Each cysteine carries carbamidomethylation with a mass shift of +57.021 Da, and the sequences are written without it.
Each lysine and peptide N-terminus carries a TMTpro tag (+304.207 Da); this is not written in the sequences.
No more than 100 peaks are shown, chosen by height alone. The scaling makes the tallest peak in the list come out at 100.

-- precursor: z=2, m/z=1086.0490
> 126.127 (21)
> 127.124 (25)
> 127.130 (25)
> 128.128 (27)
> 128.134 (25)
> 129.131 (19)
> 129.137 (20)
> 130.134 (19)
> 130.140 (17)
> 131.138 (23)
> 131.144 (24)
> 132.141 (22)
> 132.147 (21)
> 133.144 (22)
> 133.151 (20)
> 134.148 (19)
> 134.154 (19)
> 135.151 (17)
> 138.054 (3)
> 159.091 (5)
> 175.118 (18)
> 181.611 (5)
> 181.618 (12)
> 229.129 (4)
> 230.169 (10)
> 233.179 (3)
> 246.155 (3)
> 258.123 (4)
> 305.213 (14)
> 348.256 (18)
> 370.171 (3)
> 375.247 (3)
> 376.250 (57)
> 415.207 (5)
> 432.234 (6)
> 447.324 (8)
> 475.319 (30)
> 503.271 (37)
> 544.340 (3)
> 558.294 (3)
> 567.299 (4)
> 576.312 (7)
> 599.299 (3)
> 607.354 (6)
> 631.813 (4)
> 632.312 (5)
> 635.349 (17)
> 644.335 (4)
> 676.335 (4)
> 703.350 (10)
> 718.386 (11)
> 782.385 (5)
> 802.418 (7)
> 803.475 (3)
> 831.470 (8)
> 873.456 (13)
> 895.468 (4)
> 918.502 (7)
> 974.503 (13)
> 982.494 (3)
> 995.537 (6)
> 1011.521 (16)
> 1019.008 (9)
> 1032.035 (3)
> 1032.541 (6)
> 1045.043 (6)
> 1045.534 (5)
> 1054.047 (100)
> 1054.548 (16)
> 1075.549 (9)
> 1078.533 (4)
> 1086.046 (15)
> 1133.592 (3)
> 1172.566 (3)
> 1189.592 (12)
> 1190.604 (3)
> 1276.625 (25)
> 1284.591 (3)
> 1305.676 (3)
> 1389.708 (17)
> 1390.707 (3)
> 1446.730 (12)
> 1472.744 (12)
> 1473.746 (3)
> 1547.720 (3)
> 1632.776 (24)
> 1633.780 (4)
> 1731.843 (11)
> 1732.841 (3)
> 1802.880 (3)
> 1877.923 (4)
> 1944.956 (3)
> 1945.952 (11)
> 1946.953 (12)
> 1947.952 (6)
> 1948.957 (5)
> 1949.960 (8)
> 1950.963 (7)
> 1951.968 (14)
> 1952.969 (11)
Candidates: {"AVCM(ox)LSNTTAVAEAWAR": "firm"}
Formula: C86[13C]7H152N24[15N]2O29S2; Monoisotopic mass: 2170.0835 Da; Precursor error: -0.0 ppm; Explained intensity: 82%; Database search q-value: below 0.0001; From protein: Tubulin alpha-1C chain (TUBA1C, Q9BQE3); Position in protein: 374-390; Organism: Homo sapiens; Precursor neutral mass: 2170.083 Da
Peaks accounted for: 175.118 y1 | 246.155 y2 | 432.234 y3 | 503.271 y4 | 632.312 y5 | 703.350 y6 | 802.418 y7 | 873.456 y8 | 974.503 y9 | 1075.549 y10 | 1189.592 y11 | 1276.625 y12 | 1389.708 y13 | 376.250 b1 | 475.319 b2 | 635.349 b3 | 782.385 b4 | 895.468 b5 | 982.494 b6 | 229.129 y2-NH3 | 415.207 y3-NH3 | 1172.566 y11-NH3 | 1472.744 y14-CH4SO | 1632.776 y15-CH4SO | 1731.843 y16-CH4SO | 718.386 b4-CH4SO | 831.470 b5-CH4SO | 918.502 b6-CH4SO | 1032.541 b7-CH4SO | 1078.533 b7-H2O | 1133.592 b8-CH4SO | 1305.676 b10-CH4SO | 348.256 a1 | 447.324 a2 | 607.354 a3 | 1054.047 precursor-CH4SO++ | 1086.046 precursor++ | 258.123 int AW | 159.091 imm(W) | 305.213 whole tag | 126.127 reporter | 127.124 reporter | 127.130 reporter | 128.128 reporter | 128.134 reporter | 129.131 reporter | 129.137 reporter | 130.134 reporter | 130.140 reporter | 131.138 reporter | 131.144 reporter | 132.141 reporter | 132.147 reporter | 133.144 reporter | 133.151 reporter | 134.148 reporter | 134.154 reporter | 135.151 reporter | 1054.548 precursor-CH4SO++ isotope | 1190.604 y11 isotope | 1390.707 y13 isotope | 1473.746 y14-CH4SO isotope | 1633.780 y15-CH4SO isotope | 1732.841 y16-CH4SO isotope

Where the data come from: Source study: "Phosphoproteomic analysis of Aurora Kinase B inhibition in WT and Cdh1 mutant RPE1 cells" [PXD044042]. The sample under study is from Homo sapiens. Experimental condition: strain: RPE1; material: cells; tmt mix: wild type and Cdh1 mutant, barasertib and untreated. Digest: trypsin. MS2 spectra: HCD, acquired on Orbitrap Eclipse.